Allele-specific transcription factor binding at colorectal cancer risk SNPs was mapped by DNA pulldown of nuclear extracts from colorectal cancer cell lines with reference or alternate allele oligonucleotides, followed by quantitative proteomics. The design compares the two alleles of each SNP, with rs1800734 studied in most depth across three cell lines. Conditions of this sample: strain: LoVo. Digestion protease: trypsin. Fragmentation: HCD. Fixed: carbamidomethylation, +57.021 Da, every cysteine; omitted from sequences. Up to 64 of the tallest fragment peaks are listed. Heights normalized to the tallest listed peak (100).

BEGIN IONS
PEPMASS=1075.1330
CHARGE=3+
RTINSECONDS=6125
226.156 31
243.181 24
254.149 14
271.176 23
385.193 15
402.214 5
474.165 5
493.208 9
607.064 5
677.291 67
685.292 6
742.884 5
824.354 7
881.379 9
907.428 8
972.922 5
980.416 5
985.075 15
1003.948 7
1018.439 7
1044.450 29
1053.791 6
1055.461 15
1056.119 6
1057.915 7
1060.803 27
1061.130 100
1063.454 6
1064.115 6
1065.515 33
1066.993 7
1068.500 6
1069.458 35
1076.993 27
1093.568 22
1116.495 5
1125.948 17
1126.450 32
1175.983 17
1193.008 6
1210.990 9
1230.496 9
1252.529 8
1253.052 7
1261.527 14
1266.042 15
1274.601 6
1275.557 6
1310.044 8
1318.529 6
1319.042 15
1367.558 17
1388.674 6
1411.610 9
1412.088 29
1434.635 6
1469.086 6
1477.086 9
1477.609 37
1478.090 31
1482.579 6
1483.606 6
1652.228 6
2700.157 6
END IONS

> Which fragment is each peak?
y6+ (677.291), p-NH3+++ (1069.458), y19++ 13C (1126.450), y9+ (1044.450), a2+ (243.181), b2+ (271.176), y19++ (1125.948), y12+ (1367.558), b3-NH3+ (385.193), y23++ 13C (1319.042), y25+++ (985.075), y22++ (1261.527), b2-NH3+ (254.149), y21++ (1210.990), y8+ (881.379), y24++ (1411.610), y4+ (493.208), y25++ (1477.086), y11+ (1230.496), y23-NH3++ (1310.044), y22-H2O++ (1252.529), y7+ (824.354), y23++ (1318.529), y13+ (1482.579), internal PSCE (474.165), b3+ (402.214)

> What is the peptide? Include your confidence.
(+43.01)-KVMWNTAVHSEFMHDHADYGFPSCEGK
Confidence: high
Could also be: none